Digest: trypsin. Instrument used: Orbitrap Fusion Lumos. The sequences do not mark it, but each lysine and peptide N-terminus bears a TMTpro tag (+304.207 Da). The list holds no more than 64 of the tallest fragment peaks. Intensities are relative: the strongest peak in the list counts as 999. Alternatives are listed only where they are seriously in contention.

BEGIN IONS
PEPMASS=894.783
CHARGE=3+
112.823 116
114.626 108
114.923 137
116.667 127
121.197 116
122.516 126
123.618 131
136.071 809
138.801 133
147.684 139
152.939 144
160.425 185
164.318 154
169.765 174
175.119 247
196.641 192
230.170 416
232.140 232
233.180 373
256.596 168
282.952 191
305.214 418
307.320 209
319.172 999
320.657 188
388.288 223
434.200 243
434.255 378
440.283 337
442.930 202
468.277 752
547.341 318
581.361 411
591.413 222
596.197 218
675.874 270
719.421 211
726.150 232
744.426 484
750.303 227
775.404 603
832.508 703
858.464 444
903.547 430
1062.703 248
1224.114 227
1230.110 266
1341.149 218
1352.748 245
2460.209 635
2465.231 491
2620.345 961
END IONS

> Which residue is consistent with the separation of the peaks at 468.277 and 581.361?
The interval measures 113.084 and matches leucine or isoleucine (L/I), residue mass 113.084.

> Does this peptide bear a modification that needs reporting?
Yes. Present: oxidation on M7.

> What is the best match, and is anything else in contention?
YLYNPDM(ox)DNQKLEDSGR
Assignment confidence: secure

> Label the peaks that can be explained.
175.119 (y1) | 232.140 (y2) | 305.214 (cleaved tag) | 319.172 (y3) | 434.200 (y4) | 440.283 (a1) | 468.277 (b1) | 581.361 (b2) | 675.874 (y9^2) | 744.426 (b3) | 858.464 (b4)

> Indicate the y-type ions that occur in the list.
y1, y2, y3, y4 and y9.

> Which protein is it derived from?
Ecto-ADP-ribosyltransferase 3 (Art3, Q8R2G4), residues 277 to 293.